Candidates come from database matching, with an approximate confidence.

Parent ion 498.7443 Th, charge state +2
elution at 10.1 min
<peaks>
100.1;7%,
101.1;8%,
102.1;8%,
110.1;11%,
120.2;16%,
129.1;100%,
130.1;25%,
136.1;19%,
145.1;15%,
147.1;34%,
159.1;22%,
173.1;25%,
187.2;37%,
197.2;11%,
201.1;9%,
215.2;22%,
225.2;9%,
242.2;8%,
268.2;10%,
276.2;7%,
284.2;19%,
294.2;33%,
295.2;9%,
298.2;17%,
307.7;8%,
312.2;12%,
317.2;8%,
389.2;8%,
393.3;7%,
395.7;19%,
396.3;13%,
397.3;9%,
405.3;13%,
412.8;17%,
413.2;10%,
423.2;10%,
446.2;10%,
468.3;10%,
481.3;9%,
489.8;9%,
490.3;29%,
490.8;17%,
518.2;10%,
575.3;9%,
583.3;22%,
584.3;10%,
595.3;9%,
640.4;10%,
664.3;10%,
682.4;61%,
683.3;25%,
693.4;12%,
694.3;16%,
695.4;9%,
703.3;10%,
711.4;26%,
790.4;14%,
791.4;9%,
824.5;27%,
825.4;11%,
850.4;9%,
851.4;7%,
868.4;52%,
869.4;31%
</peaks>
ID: KWSGDEFK (99%)
PTMs: none | Calculated mass: 995.4712 Da | Mass error: +2.8 ppm | Bond coverage: 6 of 7 | Protein match: Uncharacterized protein (Nmar_0302, A9A414) | Protein positions: 23-30 | Organism: Nitrosopumilus maritimus | Neutral mass: 995.474 Da | Residues whose order the peaks leave open: G4-D5
Assigned peaks: y1+ = 147.1; y2+ = 294.2; y3+ = 423.2; y5+ = 595.3; y6+ = 682.4; y7+ = 868.4; b6+ = 703.3; b7+ = 850.4; y1-H2O+ = 129.1; y2-H2O+ = 276.2; y3-H2O+ = 405.3; y6-H2O+ = 664.3; a1+ = 101.1; b2-NH3+ or y5++ = 298.2; prec-H2O++ = 489.8; F immonium = 120.2; W immonium = 159.1; y6+ 13C = 683.3; y7+ 13C = 869.4

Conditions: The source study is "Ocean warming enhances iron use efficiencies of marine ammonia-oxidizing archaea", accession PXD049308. Taxonomy: Nitrosopumilus maritimus SCM1. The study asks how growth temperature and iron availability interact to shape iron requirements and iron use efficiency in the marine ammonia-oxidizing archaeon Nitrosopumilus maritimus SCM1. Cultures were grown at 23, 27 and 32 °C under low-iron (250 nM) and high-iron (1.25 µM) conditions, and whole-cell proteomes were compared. Conditions of this sample: strain: SCM1; material: whole cells; medium: trace metal clean medium with 1 mM ammonia. Protease used: trypsin. Source instrument: Orbitrap Fusion. Fragment tolerance: 0.5 m/z.